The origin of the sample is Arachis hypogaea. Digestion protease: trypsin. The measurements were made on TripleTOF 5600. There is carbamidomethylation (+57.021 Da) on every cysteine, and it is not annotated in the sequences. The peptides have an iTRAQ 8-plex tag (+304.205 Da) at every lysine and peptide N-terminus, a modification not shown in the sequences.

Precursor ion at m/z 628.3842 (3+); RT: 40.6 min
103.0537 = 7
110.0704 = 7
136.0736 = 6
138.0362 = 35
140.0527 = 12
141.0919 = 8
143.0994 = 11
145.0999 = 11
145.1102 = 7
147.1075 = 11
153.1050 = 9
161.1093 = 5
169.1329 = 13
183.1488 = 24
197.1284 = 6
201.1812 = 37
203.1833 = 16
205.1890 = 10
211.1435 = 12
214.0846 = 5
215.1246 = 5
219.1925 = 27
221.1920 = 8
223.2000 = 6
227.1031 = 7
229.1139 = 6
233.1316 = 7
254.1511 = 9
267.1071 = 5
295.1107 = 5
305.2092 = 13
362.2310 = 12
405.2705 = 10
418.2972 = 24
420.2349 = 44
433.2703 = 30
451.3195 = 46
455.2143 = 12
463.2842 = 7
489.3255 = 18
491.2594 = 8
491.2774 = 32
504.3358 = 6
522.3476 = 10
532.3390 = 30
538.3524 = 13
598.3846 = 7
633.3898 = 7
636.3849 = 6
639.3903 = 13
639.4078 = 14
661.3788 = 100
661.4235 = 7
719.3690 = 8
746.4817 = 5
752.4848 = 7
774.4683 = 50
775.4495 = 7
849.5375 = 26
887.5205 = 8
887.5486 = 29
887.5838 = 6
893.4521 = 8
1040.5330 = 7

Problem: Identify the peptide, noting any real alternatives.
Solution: GAVEILFPLTSK [confident]

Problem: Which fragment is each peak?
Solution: {"362.2310": "b1", "405.2705": "a2", "433.2703": "b2", "451.3195": "y1", "504.3358": "a3", "532.3390": "b3", "538.3524": "y2", "633.3898": "a4", "639.3903": "y3", "661.3788": "b4", "752.4848": "y4", "774.4683": "b5", "849.5375": "y5", "887.5486": "b6"}